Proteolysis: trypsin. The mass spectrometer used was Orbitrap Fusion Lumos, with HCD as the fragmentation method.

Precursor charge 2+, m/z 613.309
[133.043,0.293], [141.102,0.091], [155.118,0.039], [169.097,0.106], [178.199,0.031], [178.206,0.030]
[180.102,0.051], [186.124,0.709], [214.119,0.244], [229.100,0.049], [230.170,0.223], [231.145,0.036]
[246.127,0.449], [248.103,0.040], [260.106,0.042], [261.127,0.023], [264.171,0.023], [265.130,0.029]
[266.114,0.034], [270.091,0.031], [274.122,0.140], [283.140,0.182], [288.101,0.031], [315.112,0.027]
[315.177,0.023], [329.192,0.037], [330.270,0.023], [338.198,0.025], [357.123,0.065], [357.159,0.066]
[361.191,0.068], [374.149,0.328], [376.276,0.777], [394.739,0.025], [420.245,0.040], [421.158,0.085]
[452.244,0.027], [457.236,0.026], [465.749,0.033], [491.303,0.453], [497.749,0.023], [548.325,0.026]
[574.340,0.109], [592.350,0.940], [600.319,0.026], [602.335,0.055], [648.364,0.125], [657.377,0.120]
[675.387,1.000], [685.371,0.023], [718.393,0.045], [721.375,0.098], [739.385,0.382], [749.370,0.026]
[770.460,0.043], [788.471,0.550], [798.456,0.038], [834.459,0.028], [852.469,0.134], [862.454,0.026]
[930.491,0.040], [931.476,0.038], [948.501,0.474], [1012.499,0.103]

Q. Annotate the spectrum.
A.
ion	m/z
y4-CH4SO	675.387
y3	592.350
y1	376.276
a2	186.124
y5-CH4SO	788.471
y6-CH4SO	948.501
y2	491.303
internal-C[Carbamidomethyl]L-CO	246.127
y4	739.385
b3	374.149
Imm-C(cam)	133.043
b2	214.119
tag ion	230.170
internal-C[Carbamidomethyl]L	274.122
y5	852.469
y3-H2O	574.340
y6	1012.499
y4-H2O	721.375
internal-C[Carbamidomethyl]LM[Oxidation]	421.158
y4-H2O(2+)	361.191
b3-NH3	357.123
internal-VC[Carbamidomethyl]	260.106
y5-H2O	834.459
y6-H2O(2+)	497.749
internal-LM[Oxidation]	261.127

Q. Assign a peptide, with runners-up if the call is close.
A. NVC[Carbamidomethyl]LM[Oxidation]TDK[TMT6plex] 99%

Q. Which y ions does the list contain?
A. y1, y2, y3, y4, y5 and y6.

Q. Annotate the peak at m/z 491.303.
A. Assignment for m/z 491.303: y2, i.e. the last 2 residues (DK), charge 1+.

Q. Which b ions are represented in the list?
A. b2 and b3.

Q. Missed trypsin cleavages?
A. Zero missed sites.